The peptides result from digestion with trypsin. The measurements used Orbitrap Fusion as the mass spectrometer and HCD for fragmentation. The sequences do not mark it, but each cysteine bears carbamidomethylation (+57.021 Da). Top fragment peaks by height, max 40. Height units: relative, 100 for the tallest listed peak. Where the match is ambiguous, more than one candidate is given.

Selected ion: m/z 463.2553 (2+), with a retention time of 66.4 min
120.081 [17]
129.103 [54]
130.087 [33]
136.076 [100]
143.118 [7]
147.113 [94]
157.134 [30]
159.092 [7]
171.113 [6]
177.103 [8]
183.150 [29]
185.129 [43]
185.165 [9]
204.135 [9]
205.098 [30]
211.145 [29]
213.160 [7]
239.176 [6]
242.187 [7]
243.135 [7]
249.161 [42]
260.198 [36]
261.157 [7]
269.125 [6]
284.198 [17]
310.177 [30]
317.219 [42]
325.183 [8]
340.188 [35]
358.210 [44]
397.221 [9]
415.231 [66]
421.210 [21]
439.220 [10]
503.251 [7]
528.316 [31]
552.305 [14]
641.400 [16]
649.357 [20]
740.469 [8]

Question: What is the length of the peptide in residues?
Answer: 7 residues in total.

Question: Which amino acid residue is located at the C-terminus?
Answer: Residue: lysine (K).

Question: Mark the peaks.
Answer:
y1 147.113
y2 310.177
y3 439.220
y4 552.305
y5 649.357
y5^2 325.183
y1-H2O 129.103
y1-NH3 130.087
y3-H2O 421.210
a2 249.161
internal PLE 340.188
internal YPLE 503.251
immonium Y 136.076

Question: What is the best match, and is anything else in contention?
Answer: LYPLEYK
Conf.: 99%
Probable co-eluting peptide: IAVLIGPGGK (2+), giving b2 185.129, y2 204.135, y3 261.157, b3 284.198, y4 358.210, y5 415.231, y6 528.316, y7 641.400, y8 740.469